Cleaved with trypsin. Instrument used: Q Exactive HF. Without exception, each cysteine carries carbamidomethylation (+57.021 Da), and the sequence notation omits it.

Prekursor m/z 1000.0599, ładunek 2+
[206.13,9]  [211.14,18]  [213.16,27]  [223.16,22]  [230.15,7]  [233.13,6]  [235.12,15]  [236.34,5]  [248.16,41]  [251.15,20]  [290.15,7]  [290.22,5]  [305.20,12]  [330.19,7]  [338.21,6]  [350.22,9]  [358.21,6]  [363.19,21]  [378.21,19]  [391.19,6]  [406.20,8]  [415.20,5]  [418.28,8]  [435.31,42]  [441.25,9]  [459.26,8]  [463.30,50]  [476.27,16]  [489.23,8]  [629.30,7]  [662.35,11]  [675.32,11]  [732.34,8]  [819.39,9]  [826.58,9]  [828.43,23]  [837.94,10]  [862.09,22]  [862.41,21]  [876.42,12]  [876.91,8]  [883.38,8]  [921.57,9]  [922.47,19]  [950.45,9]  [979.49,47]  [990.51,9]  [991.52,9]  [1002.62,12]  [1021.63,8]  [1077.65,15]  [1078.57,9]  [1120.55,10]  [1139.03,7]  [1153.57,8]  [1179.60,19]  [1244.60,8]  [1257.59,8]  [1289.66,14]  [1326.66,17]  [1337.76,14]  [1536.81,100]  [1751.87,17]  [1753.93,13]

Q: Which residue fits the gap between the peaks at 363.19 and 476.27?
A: The gap amounts to 113.08; the matching residue is leucine or isoleucine (L/I) at residue mass 113.08.

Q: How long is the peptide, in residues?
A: 17 amino acid residues.

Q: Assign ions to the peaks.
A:
  211.14 int(PL)
  213.16 b2
  223.16 int(IH-CO)
  230.15 y2-H2O
  235.12 int(HP)
  248.16 y2
  251.15 int(IH)
  350.22 int(VIH)
  358.21 int(PLF)
  363.19 y3
  415.20 int(WLD)
  435.31 a4
  459.26 int(PLFT)
  463.30 b4
  476.27 y4
  662.35 y5
  675.32 int(PYWLD)
  828.43 y14-H2O 2+
  922.47 y7
  979.49 y8
  1002.62 b9-H2O
  1077.65 b10
  1078.57 y9
  1179.60 y10
  1326.66 y11
  1337.76 b12
  1536.81 y13

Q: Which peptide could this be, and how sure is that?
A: LVIHPLFTVGPYWLDTK (99%)